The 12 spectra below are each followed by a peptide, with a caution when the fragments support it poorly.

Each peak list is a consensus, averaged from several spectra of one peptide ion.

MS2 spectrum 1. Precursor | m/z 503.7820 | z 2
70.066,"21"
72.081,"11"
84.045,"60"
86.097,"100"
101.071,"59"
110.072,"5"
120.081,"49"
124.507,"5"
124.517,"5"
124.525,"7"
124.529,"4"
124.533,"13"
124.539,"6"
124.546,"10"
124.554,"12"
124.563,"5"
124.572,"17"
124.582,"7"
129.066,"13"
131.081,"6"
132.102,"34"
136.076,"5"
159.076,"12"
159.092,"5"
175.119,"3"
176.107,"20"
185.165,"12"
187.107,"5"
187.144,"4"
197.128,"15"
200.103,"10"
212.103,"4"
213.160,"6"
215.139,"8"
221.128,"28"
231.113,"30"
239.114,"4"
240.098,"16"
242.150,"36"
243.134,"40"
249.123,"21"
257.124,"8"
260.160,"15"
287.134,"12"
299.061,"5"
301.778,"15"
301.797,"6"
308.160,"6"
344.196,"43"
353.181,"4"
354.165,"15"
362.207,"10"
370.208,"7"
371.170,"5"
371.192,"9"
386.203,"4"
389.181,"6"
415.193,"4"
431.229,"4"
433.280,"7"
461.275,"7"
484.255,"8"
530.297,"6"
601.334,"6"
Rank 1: FTLVSAQQL, 0.99
Modifications: none
Peak identities: 72.081 is imm. V | 84.045 is imm. Q-NH3 | 86.097 is imm. L/I | 101.071 is imm. Q | 120.081 is imm. F | 131.081 is internal SA-CO | 132.102 is y1 | 159.076 is internal SA | 185.165 is internal LV-CO | 187.107 is internal VS | 187.144 is internal TL-CO | 197.128 is internal TL-H2O | 200.103 is internal AQ | 213.160 is internal LV | 215.139 is internal TL | 221.128 is a2 | 231.113 is b2-H2O | 242.150 is y2-H2O | 243.134 is y2-NH3 | 249.123 is b2 | 257.124 is internal QQ | 260.160 is y2 | 287.134 is internal SAQ | 344.196 is b3-H2O | 362.207 is b3 | 370.208 is y3-H2O | 371.192 is y3-NH3 | 386.203 is internal VSAQ | 415.193 is internal SAQQ | 433.280 is a4 | 461.275 is b4 | 530.297 is b5-H2O | 601.334 is b6-H2O

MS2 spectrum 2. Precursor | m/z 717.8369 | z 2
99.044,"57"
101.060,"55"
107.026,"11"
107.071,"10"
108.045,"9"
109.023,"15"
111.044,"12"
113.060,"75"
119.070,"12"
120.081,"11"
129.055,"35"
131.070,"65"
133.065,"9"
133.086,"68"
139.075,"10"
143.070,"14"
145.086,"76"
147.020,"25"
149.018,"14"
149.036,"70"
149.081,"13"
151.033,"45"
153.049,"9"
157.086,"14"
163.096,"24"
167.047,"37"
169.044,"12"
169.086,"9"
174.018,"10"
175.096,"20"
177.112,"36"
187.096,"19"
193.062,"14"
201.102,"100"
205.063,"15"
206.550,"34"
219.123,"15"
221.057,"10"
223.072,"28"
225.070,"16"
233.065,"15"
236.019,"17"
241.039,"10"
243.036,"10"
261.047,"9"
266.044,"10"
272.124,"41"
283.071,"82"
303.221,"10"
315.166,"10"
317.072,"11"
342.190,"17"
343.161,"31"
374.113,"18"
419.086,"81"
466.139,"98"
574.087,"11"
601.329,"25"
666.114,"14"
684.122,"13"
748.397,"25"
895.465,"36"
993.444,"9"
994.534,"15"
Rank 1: GDVAVFFGLSGT(+79.97)GK, 0.45; GDVAVFFGLS(+79.97)GTGK, 0.45
Positional isomers that this scan does not fully resolve.
Peak identities for the leading candidate: 120.081 is imm. F | 272.124 is b3 | 315.166 is a4 | 343.161 is b4 | 601.329 is y7-H3PO4 | 748.397 is y8-H3PO4 | 895.465 is y9-H3PO4 | 993.444 is y9 | 994.534 is y10-H3PO4

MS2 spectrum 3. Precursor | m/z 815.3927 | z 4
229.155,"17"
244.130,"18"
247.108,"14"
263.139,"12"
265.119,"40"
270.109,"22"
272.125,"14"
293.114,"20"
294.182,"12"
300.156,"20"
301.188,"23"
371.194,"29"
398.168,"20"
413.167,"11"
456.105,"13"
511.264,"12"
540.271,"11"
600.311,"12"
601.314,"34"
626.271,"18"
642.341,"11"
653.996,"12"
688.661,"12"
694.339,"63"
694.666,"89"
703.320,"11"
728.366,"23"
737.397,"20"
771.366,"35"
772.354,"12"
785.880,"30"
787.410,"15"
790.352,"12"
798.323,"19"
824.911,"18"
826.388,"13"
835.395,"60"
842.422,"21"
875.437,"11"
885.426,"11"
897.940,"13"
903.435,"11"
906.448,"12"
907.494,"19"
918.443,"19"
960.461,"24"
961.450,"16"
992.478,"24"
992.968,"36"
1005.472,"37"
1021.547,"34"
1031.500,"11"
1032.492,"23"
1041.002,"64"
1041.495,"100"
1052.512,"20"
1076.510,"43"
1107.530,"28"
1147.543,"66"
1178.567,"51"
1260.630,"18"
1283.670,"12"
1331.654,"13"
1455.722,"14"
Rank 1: FDGFVHSIGFAPGDQLDGDYVNAVTREGFK, 0.99
Modifications: none
Peak identities: 270.109 is internal PGD | 294.182 is y2 | 398.168 is internal PGDQ | 626.271 is internal PGDQLD | 642.341 is y11²⁺ | 694.339 is y19³⁺ | 694.666 is y19³⁺+i | 703.320 is b6 | 728.366 is y13²⁺ | 737.397 is y6 | 785.880 is y14²⁺ | 790.352 is b7 | 842.422 is y15²⁺ | 875.437 is a8 | 885.426 is b8-H2O | 897.940 is y16-NH3²⁺ | 903.435 is b8 | 906.448 is y16²⁺ | 907.494 is y8 | 960.461 is b9 | 961.450 is b9+i | 992.478 is y18²⁺ | 992.968 is y18²⁺+i | 1021.547 is y9 | 1032.492 is y19-NH3²⁺ | 1041.002 is y19²⁺ | 1041.495 is y19²⁺+i | 1076.510 is y20²⁺ | 1107.530 is b10 | 1178.567 is b11 | 1283.670 is y11 | 1455.722 is y13

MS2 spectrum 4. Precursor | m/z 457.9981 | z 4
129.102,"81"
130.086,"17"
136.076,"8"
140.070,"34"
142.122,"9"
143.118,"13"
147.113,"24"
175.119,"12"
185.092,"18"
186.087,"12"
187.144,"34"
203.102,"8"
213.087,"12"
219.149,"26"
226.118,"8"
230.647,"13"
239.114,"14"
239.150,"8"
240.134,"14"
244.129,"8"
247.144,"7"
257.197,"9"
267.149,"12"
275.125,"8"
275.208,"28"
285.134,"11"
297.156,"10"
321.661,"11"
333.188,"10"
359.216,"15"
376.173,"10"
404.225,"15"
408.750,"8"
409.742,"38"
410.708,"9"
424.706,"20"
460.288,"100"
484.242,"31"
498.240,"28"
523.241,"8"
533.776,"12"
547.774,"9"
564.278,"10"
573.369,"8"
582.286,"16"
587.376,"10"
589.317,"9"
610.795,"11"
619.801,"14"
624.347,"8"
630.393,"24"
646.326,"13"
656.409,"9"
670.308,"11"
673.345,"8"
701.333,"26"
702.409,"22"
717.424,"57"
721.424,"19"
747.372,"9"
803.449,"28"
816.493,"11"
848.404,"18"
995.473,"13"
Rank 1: ETITHHFFVSGIGQKK, 0.99
Modifications: none
Peak identities: 129.102 is y1-H2O | 130.086 is y1-NH3 | 147.113 is y1 | 186.087 is internal GQ | 203.102 is a2 | 213.087 is b2-H2O | 219.149 is internal FV-CO | 226.118 is internal VSG-H2O | 230.647 is y4²⁺ | 239.114 is internal TH | 244.129 is internal VSG | 247.144 is internal FV | 257.197 is y2-H2O | 275.125 is internal HH | 275.208 is y2 | 285.134 is internal HF | 359.216 is y7²⁺ | 376.173 is internal THH | 408.750 is y8²⁺ | 424.706 is b7-H2O²⁺ | 460.288 is y4 | 498.240 is b8-H2O²⁺ | 523.241 is internal THHF | 547.774 is b9-H2O²⁺ | 564.278 is b5-H2O | 573.369 is y5 | 582.286 is b5 | 619.801 is b11-H2O²⁺ | 624.347 is y11²⁺ | 630.393 is y6 | 701.333 is b6-H2O | 717.424 is y7 | 816.493 is y8 | 848.404 is b7-H2O | 995.473 is b8-H2O

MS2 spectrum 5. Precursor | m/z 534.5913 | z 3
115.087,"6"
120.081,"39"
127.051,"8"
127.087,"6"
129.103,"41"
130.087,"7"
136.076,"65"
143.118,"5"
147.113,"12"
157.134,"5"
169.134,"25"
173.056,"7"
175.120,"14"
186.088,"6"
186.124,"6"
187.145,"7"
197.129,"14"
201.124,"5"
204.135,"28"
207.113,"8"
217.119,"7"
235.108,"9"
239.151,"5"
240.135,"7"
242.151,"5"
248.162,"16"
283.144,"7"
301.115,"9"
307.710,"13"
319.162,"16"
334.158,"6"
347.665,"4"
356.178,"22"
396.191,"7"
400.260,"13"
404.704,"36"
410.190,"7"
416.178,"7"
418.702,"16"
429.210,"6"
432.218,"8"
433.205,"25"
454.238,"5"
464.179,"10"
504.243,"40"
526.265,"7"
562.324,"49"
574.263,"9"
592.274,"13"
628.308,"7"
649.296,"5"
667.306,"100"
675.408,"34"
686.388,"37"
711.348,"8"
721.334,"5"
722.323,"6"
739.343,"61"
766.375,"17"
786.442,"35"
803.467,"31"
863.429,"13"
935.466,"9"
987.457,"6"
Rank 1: GDQKYFPVYANDGK, 0.99
Modifications: none
Peak identities: 120.081 is imm. F | 129.103 is y1-H2O | 130.087 is y1-NH3 | 136.076 is imm. Y | 147.113 is y1 | 169.134 is internal PV-CO | 173.056 is b2 | 186.088 is internal AN | 186.124 is y2-H2O | 197.129 is internal PV | 204.135 is y2 | 207.113 is internal YA-CO | 235.108 is internal YA | 301.115 is b3 | 319.162 is y3 | 334.158 is y6²⁺ | 410.190 is b7-NH3²⁺ | 416.178 is y4-NH3 | 418.702 is b7²⁺ | 429.210 is b4 | 432.218 is y8²⁺ | 433.205 is y4 | 464.179 is internal YAND | 504.243 is y5 | 574.263 is b5-H2O | 592.274 is b5 | 649.296 is y6-H2O | 667.306 is y6 | 711.348 is a6 | 721.334 is b6-H2O | 722.323 is b6-NH3 | 739.343 is b6 | 766.375 is y7 | 863.429 is y8 | 935.466 is b8

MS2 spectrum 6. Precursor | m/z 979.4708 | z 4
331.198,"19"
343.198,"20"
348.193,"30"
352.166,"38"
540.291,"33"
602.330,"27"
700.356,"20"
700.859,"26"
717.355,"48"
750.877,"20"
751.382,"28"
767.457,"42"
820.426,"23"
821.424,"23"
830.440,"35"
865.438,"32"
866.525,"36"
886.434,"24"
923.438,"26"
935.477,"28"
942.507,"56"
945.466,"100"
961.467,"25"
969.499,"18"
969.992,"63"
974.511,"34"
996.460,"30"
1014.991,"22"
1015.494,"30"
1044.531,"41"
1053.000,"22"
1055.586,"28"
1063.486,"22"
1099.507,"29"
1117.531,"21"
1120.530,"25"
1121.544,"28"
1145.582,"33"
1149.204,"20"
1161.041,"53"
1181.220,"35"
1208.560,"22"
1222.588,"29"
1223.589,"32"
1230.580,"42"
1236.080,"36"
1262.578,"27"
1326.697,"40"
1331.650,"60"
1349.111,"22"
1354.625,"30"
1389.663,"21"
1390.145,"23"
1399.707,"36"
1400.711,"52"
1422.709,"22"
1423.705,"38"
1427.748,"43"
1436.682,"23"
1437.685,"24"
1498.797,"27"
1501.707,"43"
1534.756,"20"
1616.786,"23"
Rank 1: GFFLQVEGASIDKQDHAANPC(+57.02)GQIGETVDLDEAVQR, 0.90
Modifications: carbamidomethylation on C21
Peak identities: 352.166 is b3 | 602.330 is y5 | 717.355 is y6 | 821.424 is b7 | 830.440 is y7 | 886.434 is y16-H2O²⁺ | 945.466 is y8 | 1014.991 is b19²⁺ | 1015.494 is b19²⁺+i | 1044.531 is y9 | 1145.582 is y10 | 1236.080 is b23²⁺ | 1331.650 is y12

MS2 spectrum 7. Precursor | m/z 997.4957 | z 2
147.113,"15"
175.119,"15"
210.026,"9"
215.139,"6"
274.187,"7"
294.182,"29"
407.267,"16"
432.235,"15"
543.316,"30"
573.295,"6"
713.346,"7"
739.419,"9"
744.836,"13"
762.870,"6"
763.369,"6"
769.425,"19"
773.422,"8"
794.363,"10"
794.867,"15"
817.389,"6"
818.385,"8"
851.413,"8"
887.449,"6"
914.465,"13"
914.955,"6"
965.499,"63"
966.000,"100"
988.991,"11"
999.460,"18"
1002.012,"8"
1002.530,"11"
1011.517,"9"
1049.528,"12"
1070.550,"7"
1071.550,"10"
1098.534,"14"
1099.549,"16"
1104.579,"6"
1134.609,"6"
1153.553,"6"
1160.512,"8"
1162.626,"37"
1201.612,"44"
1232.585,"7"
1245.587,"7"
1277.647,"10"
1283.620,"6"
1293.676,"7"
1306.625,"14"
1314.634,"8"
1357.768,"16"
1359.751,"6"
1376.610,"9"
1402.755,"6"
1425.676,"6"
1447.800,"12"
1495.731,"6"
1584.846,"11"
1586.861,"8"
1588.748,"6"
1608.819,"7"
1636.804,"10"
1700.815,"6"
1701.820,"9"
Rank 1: FQRPYGSYVM(+15.99)ENVLFK, 0.99
Modifications: oxidation on M10
Peak identities: 147.113 is y1 | 294.182 is y2 | 407.267 is y3 | 432.235 is b3 | 744.836 is b12²⁺ | 794.363 is b13²⁺ | 794.867 is b13²⁺+i | 818.385 is b7-H2O | 851.413 is y14-NH3²⁺ | 914.955 is y15-H2O²⁺ | 965.499 is precursor-CH4SO²⁺ | 966.000 is precursor-CH4SO²⁺+i | 988.991 is precursor-NH3²⁺ | 999.460 is b8 | 1070.550 is a9 | 1098.534 is b9 | 1099.549 is b9+i | 1245.587 is b10 | 1636.804 is b14-CH4SO | 1700.815 is b14 | 1701.820 is y14-NH3

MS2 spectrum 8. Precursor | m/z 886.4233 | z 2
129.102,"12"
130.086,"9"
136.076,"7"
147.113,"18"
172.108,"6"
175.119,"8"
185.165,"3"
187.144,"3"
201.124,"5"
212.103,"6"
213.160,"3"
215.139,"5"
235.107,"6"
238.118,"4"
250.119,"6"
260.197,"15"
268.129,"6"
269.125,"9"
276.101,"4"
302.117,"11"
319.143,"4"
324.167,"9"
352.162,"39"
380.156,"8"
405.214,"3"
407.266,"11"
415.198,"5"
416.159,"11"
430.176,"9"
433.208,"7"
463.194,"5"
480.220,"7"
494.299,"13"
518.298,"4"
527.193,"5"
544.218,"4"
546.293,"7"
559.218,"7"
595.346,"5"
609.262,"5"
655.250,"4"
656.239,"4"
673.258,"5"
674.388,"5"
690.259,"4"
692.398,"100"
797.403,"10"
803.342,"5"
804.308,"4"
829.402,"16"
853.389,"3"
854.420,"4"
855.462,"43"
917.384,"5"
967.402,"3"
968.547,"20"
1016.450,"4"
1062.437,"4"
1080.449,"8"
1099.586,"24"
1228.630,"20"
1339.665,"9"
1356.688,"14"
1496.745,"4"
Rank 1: GGPGM(+15.99)QEMLYPTSFLK, 0.99
Modifications: oxidation on M5
Peak identities: 129.102 is y1-H2O | 130.086 is y1-NH3 | 136.076 is imm. Y | 147.113 is y1 | 212.103 is b3 | 235.107 is internal SF | 260.197 is y2 | 269.125 is b4 | 276.101 is internal M(+15.99)Q | 302.117 is internal PGM(+15.99) | 352.162 is b5-CH4SO | 407.266 is y3 | 416.159 is b5 | 430.176 is internal PGM(+15.99)Q | 433.208 is internal PTSF | 480.220 is b6-CH4SO | 494.299 is y4 | 527.193 is b6-NH3 | 544.218 is b6 | 546.293 is internal PTSFL | 559.218 is internal PGM(+15.99)QE | 595.346 is y5 | 609.262 is b7-CH4SO | 655.250 is b7-H2O | 656.239 is b7-NH3 | 673.258 is b7 | 674.388 is y6-H2O | 690.259 is internal PGM(+15.99)QEM | 692.398 is y6 | 797.403 is y14-CH4SO²⁺ | 804.308 is b8 | 829.402 is y14²⁺ | 853.389 is b9-CH4SO | 854.420 is precursor-CH4SO²⁺ | 855.462 is y7 | 917.384 is b9 | 968.547 is y8 | 1016.450 is b10-CH4SO | 1062.437 is b10-H2O | 1080.449 is b10 | 1099.586 is y9 | 1228.630 is y10 | 1339.665 is y11-NH3 | 1356.688 is y11 | 1496.745 is y13-CH4SO

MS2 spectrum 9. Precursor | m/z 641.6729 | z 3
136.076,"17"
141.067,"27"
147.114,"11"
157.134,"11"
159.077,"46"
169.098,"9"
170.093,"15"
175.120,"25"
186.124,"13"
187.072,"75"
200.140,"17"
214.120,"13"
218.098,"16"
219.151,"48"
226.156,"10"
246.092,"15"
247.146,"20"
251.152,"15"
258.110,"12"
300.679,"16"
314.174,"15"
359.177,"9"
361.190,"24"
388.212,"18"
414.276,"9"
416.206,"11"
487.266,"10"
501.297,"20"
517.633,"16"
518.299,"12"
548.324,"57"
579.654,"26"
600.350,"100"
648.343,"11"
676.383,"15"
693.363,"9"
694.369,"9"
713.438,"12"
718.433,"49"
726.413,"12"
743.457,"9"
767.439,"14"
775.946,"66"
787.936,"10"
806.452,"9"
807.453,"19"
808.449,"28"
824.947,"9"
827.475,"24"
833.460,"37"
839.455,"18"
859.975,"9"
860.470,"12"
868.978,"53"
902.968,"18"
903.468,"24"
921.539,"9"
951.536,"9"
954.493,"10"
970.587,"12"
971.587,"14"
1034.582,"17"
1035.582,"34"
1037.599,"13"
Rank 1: GEADN(+0.98)GRKGPLNLPNLTR, 0.99
Modifications: deamidation on N5
Peak identities: 159.077 is a2 | 175.120 is y1 | 186.124 is y3-H2O²⁺ | 187.072 is b2 | 258.110 is b3 | 300.679 is y5²⁺ | 579.654 is y16³⁺ | 600.350 is y5 | 713.438 is y6 | 718.433 is y13²⁺ | 767.439 is y14-NH3²⁺ | 775.946 is y14²⁺ | 824.947 is y15-NH3²⁺ | 827.475 is y7 | 833.460 is y15²⁺ | 859.975 is y16-H2O²⁺ | 860.470 is y16-NH3²⁺ | 868.978 is y16²⁺

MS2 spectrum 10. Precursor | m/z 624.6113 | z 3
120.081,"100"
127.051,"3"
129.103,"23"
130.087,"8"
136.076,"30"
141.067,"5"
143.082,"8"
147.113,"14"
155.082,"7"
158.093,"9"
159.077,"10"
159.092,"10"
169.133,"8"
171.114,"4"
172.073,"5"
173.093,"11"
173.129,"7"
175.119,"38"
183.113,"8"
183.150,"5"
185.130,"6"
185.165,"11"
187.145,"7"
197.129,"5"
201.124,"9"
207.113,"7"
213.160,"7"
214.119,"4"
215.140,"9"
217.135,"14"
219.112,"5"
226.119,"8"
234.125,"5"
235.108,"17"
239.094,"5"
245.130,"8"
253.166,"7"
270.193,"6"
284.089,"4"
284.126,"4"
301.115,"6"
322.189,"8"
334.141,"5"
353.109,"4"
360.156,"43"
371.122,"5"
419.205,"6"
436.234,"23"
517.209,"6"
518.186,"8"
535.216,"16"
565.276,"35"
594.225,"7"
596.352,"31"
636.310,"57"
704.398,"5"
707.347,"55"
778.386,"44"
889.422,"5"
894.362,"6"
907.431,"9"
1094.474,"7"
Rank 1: FSNGEPFDAEAAAENFR, 0.99
Modifications: none
Peak identities: 120.081 is imm. F | 143.082 is internal AA | 158.093 is y1-NH3 | 172.073 is internal NG | 175.119 is y1 | 207.113 is a2 | 214.119 is internal AAA | 217.135 is internal PF-CO | 235.108 is b2 | 245.130 is internal PF | 284.126 is internal GEP | 301.115 is internal NGE | 322.189 is y2 | 334.141 is internal FDA | 360.156 is internal PFD | 419.205 is y3-NH3 | 436.234 is y3 | 517.209 is b5-H2O | 518.186 is b5-NH3 | 535.216 is b5 | 565.276 is y4 | 636.310 is y5 | 707.347 is y6 | 778.386 is y7 | 889.422 is y8-H2O | 894.362 is b8 | 907.431 is y8

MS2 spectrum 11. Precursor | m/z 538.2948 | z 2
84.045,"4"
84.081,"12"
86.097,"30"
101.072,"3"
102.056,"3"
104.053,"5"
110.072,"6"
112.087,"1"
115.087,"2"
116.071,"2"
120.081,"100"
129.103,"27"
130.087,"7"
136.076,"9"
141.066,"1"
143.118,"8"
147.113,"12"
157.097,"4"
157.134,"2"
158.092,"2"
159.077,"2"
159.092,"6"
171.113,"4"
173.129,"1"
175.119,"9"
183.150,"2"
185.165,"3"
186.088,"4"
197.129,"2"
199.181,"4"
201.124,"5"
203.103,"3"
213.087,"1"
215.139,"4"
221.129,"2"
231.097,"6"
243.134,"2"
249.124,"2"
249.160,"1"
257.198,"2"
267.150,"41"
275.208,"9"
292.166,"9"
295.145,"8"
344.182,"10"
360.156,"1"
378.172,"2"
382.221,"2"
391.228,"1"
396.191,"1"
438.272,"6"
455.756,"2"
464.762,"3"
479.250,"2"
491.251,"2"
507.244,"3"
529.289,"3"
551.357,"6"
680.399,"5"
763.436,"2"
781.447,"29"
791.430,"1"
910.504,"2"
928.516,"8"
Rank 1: FFTELYKK, 0.99
Modifications: none
Peak identities: 84.045 is imm. E-H2O | 84.081 is imm. K-NH3 | 86.097 is imm. L/I | 102.056 is imm. E | 120.081 is imm. F | 129.103 is y1-H2O | 130.087 is y1-NH3 | 136.076 is imm. Y | 147.113 is y1 | 203.103 is internal TE-CO | 213.087 is internal TE-H2O | 215.139 is internal EL-CO | 221.129 is internal FT-CO | 231.097 is internal TE | 243.134 is internal EL | 249.124 is internal FT | 257.198 is y2-H2O | 267.150 is a2 | 275.208 is y2 | 292.166 is internal YK | 295.145 is b2 | 344.182 is internal TEL | 360.156 is internal FTE-H2O | 378.172 is internal FTE | 382.221 is y6-H2O²⁺ | 391.228 is y6²⁺ | 396.191 is b3 | 438.272 is y3 | 455.756 is y7-H2O²⁺ | 464.762 is y7²⁺ | 491.251 is internal FTEL | 507.244 is internal TELY | 529.289 is precursor-H2O²⁺ | 551.357 is y4 | 680.399 is y5 | 763.436 is y6-H2O | 781.447 is y6 | 910.504 is y7-H2O | 928.516 is y7

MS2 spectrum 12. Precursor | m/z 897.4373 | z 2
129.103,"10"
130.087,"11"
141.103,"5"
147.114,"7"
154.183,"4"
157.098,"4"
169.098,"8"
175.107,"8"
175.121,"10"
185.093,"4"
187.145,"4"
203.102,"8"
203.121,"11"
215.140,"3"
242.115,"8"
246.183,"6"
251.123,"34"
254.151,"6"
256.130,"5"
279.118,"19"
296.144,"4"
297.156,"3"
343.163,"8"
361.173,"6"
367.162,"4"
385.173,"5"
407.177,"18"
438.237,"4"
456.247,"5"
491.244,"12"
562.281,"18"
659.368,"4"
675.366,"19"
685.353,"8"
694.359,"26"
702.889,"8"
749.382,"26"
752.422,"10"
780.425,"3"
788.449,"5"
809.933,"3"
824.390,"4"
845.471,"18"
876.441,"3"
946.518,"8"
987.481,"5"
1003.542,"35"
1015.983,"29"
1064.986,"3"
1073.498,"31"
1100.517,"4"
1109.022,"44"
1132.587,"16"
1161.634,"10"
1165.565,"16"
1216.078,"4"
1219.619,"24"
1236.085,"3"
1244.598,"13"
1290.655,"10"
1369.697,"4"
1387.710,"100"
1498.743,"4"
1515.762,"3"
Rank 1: FMQPASEGTGIIAGGAMR, 0.99
Modifications: none
Peak identities: 141.103 is internal PA-CO | 169.098 is internal PA | 175.121 is y1 | 251.123 is a2 | 256.130 is internal PAS | 279.118 is b2 | 297.156 is internal QPA | 385.173 is internal PASE | 407.177 is b3 | 491.244 is y5 | 562.281 is y6 | 675.366 is y7 | 685.353 is y15-H2O²⁺ | 694.359 is y15²⁺ | 749.382 is y16-H2O²⁺ | 788.449 is y8 | 845.471 is y9 | 946.518 is y10 | 1003.542 is y11 | 1132.587 is y12 | 1219.619 is y13 | 1290.655 is y14 | 1369.697 is y15-H2O | 1387.710 is y15 | 1498.743 is y16-NH3 | 1515.762 is y16

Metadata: The biological source of the sample is Escherichia coli. These are HCD spectra.